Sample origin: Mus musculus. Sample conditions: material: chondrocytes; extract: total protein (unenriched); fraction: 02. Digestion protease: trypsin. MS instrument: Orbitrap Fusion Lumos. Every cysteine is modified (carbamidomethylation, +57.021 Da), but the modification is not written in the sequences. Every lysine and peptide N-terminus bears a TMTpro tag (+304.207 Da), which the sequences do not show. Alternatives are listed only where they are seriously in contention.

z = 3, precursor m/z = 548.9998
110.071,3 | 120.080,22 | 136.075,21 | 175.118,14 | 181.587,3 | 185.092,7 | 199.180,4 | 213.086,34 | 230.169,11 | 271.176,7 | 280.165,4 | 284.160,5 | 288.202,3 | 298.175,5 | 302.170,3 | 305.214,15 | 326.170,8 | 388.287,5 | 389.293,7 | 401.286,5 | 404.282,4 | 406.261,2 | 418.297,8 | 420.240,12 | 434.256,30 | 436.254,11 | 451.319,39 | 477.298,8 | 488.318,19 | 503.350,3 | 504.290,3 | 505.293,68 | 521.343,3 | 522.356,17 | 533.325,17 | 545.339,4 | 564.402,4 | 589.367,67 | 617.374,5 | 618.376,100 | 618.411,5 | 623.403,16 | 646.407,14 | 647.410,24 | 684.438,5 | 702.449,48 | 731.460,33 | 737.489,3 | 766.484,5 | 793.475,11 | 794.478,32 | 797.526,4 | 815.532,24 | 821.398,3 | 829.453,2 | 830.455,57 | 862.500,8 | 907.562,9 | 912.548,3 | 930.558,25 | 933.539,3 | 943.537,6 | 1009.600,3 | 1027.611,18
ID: EALPDILTSIIR
Estimated probability: 99%
Competing matches: n/a
Mods: only the fixed ones
Formula: C68[13C]7H130N16[15N]2O22
Precursor mass error: -0.4 ppm
Share of listed intensity explained: 61%
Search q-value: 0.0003
Protein: Lon protease homolog 2, peroxisomal (Lonp2, Q9DBN5)
Protein positions: 181-192
Organism: Mus musculus
Measured neutral mass: 1643.978 Da
Peak annotations:
- 175.118: y1
- 185.092: int(PD-CO)
- 213.086: int(PD)
- 271.176: y2-NH3
- 284.160: int(LTS-H2O)
- 288.202: y2
- 302.170: int(LTS)
- 305.214: whole tag
- 326.170: int(LPD)
- 401.286: y3
- 406.261: a1
- 434.256: b1
- 477.298: a2
- 488.318: y4
- 505.293: b2
- 589.367: y5
- 618.376: b3
- 684.438: y6-H2O
- 702.449: y6
- 797.526: y7-H2O
- 815.532: y7
- 830.455: b5
- 912.548: y8-H2O
- 930.558: y8
- 943.537: b6
- 1009.600: y9-H2O
- 1027.611: y9